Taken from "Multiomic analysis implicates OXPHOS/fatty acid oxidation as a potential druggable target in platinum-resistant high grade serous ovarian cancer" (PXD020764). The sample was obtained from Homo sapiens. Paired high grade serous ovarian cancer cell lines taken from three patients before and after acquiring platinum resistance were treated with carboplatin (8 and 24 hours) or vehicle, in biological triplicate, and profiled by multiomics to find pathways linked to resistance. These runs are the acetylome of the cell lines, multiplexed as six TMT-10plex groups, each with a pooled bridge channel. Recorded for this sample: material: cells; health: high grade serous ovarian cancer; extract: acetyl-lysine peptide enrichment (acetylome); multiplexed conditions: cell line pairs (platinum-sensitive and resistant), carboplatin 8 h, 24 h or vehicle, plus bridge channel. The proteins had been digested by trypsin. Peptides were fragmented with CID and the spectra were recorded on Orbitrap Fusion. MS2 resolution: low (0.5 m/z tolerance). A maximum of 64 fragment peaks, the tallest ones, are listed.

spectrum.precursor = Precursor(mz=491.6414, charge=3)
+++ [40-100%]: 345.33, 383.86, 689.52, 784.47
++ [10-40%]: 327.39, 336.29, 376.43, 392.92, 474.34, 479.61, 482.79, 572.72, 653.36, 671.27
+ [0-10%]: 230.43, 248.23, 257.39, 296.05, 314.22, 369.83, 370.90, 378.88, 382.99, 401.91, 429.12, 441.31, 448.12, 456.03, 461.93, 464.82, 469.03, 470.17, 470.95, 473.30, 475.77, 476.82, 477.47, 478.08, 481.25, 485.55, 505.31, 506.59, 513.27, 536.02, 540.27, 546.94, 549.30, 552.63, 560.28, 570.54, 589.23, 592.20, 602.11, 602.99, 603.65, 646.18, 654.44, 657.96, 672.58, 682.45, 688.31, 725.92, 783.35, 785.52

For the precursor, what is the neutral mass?
1471.902 Da, where the mass equals 3 times (m/z − 1.00728).

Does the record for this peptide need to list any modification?
Yes, it bears a TMT 6/10/11-plex tag on the N-terminus, acetylation on K3 and a TMT 6/10/11-plex tag on K9.

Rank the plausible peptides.
1. [TMT6plex]-IGK[Acetyl]TLPSEK[TMT6plex]: 99%

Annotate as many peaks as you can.
mz,ion
327.39,b4-H2O^2+
336.29,b4^2+ or y4-H2O^2+
345.33,y4^2+
376.43,y1
383.86,b5-H2O^2+
392.92,b5^2+ or y5-H2O^2+
401.91,y5^2+
441.31,b6^2+
475.77,b7-H2O^2+
505.31,y2
592.20,y3
653.36,b4-H2O
689.52,y4
784.47,b5
785.52,b5 iso1

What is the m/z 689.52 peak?
m/z 689.52 is due to y4, that is, the last 4 residues (PSEK), charge 1+.

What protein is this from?
Zinc finger protein 638 (ZNF638, Q14966), residues 1858 to 1866.

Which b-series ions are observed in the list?
b5 and b6.

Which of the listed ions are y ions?
y1, y2, y3, y4 and y5.